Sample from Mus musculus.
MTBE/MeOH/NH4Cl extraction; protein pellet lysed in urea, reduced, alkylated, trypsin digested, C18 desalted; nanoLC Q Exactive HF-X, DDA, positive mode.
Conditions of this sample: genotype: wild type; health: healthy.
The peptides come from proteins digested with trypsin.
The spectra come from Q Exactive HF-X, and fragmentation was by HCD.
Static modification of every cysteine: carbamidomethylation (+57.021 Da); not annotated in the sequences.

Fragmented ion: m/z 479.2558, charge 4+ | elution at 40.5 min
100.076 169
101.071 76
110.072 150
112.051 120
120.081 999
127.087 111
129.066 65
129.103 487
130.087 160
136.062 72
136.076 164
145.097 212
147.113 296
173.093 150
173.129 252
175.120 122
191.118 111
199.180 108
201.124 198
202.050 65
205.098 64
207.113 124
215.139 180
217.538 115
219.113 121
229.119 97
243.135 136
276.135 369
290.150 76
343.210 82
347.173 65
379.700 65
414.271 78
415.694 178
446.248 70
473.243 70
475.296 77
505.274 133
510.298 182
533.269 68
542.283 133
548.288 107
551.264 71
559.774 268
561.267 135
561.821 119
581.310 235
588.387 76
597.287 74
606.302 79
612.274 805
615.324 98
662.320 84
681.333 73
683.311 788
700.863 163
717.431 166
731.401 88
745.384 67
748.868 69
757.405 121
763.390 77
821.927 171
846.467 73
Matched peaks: 110.072 = immonium H, 129.103 = y1-H2O, 130.087 = y1-NH3, 136.076 = immonium Y, 145.097 = a2, 147.113 = y1, 173.093 = b2, 414.271 = y4, 446.248 = y8 2+, 505.274 = y13 3+, 510.298 = y9 2+, 533.269 = b14 3+, 548.288 = y14 3+, 581.310 = y15 3+, 700.863 = y12 2+, 745.384 = y7-H2O, 757.405 = y13 2+, 821.927 = y14 2+
Likeliest peptide: ATVELHEDKKEGYPAVK
Reliability: near certain
Elemental formula: C85H136N22O28
Calculated monoisotopic mass: 1912.9894 Da
Matched intensity: 29%
Protein: [Pyruvate dehydrogenase (acetyl-transferring)] kinase isozyme 3, mitochondrial (Pdk3, Q922H2)
Species: Mus musculus
Observed mass: 1912.994 Da